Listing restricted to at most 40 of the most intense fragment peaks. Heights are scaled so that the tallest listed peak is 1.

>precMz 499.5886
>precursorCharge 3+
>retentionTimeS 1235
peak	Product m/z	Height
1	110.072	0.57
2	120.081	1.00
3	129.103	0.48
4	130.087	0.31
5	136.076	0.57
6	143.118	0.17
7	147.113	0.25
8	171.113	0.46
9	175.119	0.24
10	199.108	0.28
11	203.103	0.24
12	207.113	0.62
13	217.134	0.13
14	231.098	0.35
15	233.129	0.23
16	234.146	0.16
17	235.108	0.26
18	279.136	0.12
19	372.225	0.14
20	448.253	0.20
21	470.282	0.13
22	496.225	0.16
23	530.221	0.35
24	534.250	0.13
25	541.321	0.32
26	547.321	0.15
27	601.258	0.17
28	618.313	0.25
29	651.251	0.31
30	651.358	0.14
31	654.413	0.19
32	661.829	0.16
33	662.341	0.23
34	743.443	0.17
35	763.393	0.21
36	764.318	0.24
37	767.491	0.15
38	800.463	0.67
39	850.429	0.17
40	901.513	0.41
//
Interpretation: REEDAYFRPVSK [high]
PTMs: none; Molecular formula: C66H101N19O21; Calculated monoisotopic mass: 1495.7419 Da; Precursor mass error: +1.4 ppm; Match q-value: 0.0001; Order taken from the database: R1-D4, F7-R8, P9-V10
Ion assignments: [(120.081, "F immonium"), (129.103, "y1-H2O"), (130.087, "y1-NH3"), (136.076, "Y immonium"), (147.113, "y1"), (234.146, "y2"), (530.221, "b4"), (534.250, "b8^2"), (601.258, "b5"), (661.829, "y11-H2O^2"), (764.318, "b6")]

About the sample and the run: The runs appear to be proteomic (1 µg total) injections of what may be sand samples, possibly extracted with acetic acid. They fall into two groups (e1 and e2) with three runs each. Cleaved with trypsin. Precursors were fragmented using HCD.